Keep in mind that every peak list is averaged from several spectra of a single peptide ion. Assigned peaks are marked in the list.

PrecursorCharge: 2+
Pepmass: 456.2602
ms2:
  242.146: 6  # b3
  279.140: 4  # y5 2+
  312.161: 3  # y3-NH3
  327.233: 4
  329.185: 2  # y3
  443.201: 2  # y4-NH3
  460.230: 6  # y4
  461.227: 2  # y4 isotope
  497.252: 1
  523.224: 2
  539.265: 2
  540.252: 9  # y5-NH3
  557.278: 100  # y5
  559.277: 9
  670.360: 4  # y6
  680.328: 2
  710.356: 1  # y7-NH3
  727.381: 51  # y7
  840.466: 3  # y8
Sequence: ALGIPMGPR
How sure: near certain, 99%
Modifications: none
Share of listed intensity explained: 90%
Cleavages seen: 6 of 8
Residues whose order the peaks leave open: G7-R9

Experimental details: The specimen is from Zea mays. Method used for fragmentation: CID.